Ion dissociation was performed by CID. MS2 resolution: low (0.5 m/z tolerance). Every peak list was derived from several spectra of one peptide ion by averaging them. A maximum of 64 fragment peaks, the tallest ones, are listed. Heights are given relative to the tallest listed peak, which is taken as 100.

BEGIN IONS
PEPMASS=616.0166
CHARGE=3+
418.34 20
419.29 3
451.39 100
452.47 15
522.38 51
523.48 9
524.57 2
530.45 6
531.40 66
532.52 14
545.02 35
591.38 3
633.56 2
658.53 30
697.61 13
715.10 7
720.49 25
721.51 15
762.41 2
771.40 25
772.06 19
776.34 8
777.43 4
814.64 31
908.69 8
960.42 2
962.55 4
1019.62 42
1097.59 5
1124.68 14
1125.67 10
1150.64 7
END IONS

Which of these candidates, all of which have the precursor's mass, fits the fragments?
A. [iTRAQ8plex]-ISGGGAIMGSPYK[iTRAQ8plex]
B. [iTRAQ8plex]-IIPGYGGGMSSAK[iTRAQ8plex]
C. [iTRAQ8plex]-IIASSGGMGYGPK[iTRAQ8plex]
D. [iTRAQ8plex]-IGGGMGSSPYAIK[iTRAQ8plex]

B fits best.

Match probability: 0.99
Assigned peaks: b1 = 418.34 | b1 iso1 = 419.29 | y1 = 451.39 | y1 iso1 = 452.47 | y2 = 522.38 | y2 iso1 = 523.48 | b2 = 531.40 | b2 iso1 = 532.52 | y3-18 = 591.38 | y11^2 = 658.53 | y12^2 = 715.10 | b7 = 962.55 | b8 = 1019.62 | b9 = 1150.64